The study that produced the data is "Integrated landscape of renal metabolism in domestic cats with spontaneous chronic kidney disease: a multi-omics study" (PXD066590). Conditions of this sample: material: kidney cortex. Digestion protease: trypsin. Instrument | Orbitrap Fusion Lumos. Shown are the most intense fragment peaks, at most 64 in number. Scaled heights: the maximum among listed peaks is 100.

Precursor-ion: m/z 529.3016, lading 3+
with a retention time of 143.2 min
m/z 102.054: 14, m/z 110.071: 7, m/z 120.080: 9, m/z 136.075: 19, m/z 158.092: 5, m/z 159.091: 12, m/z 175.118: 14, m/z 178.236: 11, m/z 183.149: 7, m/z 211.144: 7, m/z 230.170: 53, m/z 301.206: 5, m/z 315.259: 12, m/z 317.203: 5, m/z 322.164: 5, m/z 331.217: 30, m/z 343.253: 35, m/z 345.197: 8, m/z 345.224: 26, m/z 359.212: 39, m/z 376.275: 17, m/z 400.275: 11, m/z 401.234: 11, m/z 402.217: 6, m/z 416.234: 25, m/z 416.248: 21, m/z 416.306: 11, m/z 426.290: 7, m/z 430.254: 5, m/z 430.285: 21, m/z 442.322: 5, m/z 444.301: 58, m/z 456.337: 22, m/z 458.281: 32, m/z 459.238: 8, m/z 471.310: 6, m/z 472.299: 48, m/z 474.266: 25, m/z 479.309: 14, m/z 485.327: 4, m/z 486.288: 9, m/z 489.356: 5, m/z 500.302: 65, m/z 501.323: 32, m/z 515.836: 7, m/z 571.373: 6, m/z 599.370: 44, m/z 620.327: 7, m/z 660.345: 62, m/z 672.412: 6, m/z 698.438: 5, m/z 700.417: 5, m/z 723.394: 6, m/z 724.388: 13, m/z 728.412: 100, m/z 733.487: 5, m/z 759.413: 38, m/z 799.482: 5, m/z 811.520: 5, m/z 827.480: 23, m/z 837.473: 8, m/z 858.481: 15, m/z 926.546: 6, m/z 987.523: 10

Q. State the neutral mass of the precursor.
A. The expression (m/z − 1.00728) × 3 evaluates to 1584.883 Da.

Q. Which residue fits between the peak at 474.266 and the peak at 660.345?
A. That is a gap of 186.079, so it matches tryptophan (W) (residue mass 186.079).

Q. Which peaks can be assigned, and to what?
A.
ion	m/z
y_1	175.12
y_3	345.22
y_4	474.27
y_5	660.35
y_6	759.41
y_7	858.48
y_8	987.52
b_3	401.23
b_4	500.30
b_5	599.37
b_6	728.41
b_7	827.48
b_8	926.55
y_1-NH3	158.09
y_5-NH3²⁺	322.16
a_5	571.37
a_6	700.42
a_7	799.48
Imm-E	102.05
Imm-W	159.09
intact tag	230.17

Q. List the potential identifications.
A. (tmt)-GGGVVEVVWEGLR 0.99

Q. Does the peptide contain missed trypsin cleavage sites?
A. Zero missed sites.

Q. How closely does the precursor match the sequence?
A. The calculated m/z equals 529.3015; accordingly, the error equals +0.2 ppm.

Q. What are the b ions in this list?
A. b3, b4, b5, b6, b7 and b8.

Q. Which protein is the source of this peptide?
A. Paralemmin 3 (PALM3, A0ABI8ASW0), residues 229 to 241.